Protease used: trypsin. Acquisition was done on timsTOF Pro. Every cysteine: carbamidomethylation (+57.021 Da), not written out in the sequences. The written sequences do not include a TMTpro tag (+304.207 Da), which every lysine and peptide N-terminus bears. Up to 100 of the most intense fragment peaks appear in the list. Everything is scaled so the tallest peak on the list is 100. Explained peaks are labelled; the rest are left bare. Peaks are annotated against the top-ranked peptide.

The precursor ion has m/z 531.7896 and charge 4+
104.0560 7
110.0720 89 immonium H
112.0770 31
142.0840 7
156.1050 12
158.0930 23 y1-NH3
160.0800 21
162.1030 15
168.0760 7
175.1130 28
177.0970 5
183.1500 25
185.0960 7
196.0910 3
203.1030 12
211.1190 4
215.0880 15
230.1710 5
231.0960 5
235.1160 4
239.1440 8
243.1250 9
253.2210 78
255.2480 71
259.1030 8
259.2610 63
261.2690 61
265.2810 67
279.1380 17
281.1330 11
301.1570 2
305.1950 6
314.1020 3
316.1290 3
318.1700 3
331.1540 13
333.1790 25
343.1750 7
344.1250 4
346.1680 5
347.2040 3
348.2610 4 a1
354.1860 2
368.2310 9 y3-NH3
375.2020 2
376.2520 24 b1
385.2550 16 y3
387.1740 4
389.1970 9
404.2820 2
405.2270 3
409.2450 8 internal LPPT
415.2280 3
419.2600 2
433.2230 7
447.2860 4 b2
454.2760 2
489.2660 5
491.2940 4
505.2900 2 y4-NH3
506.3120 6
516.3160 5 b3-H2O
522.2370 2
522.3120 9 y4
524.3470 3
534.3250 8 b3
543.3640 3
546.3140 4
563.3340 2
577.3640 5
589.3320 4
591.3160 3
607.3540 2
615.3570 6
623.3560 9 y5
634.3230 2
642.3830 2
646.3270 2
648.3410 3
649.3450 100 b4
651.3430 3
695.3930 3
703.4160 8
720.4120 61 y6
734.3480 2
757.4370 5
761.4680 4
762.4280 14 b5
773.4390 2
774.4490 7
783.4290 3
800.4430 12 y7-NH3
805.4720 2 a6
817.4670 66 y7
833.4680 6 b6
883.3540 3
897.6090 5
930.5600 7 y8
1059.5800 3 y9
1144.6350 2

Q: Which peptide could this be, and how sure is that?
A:
- AASDIAMTELPPTHPIR - 99%

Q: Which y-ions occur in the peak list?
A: y3, y4, y5, y6, y7, y8 and y9.

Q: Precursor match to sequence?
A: The mass error is -3.6 ppm, as the calculated m/z is 531.7915.

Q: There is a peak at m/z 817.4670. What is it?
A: m/z: 817.4670 | Ion: y7 | Description: the last 7 residues (PPTHPIR), charge 1+

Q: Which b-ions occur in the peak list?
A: b1, b2, b3, b4, b5 and b6.